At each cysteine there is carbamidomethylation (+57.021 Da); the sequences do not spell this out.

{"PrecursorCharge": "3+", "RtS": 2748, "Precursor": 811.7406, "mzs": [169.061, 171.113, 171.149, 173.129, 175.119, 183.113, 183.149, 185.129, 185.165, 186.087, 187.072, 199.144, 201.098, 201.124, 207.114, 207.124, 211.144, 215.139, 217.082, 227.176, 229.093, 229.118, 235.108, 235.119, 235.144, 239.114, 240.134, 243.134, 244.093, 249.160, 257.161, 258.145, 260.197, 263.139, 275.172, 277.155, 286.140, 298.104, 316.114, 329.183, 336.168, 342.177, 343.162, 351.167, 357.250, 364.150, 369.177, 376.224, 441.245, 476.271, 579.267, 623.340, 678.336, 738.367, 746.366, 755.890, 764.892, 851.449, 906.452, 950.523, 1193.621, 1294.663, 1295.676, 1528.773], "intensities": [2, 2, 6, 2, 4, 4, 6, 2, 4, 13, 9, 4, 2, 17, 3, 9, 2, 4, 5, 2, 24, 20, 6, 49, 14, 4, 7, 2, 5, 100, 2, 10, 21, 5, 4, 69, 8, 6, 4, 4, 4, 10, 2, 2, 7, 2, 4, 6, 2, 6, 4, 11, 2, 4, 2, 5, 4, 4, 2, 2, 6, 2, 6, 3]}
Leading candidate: LYVEGEVDPHTGWVIDFSEIK, probability 99%
Intensity explained: 74%; Bond coverage: 11 of 20; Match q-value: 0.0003; Protein match: 6-carboxy-5,6,7,8-tetrahydropterin synthase (queD, A0A191W427); Position in protein: 38-58; Species: Vibrio anguillarum; Precursor neutral mass: 2432.200 Da; Residues the ladder does not order: L1-Y2, E4-D8, P9-H10, G12-W13, S18-E19, I20-K21
Matched peaks:
y(2): 260.197
y(4): 476.271
y(5): 623.340
y(6): 738.367
y(7): 851.449
y(8): 950.523
y(10): 1193.621
y(11): 1294.663
y(13): 1528.773
y(13)^2+: 764.892
b(2): 277.155
b(3): 376.224
y(13)-18^2+: 755.890
a(2): 249.160
int. EG-18: 169.061
int. EG: 187.072
int. VE-28: 201.124
int. FS-28: 207.114
int. PH-28: 207.124
int. EI-28: 215.139
int. SE: 217.082
int. VE: 229.118
int. FS: 235.108
int. PH: 235.119
int. YV-28: 235.144
int. HT: 239.114
int. EI: 243.134
int. YV: 263.139
int. VEG: 286.140
int. EGE-18: 298.104
int. EGE: 316.114
int. PHT: 336.168
int. FSE: 364.150
int. PHTGW: 579.267
int. PHTGWV: 678.336

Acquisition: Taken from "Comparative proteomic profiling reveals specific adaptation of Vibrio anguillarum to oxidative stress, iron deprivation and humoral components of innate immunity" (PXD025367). The sample analysed here came from Vibrio anguillarum. The digesting enzyme was trypsin. Instrument: Q Exactive, HCD.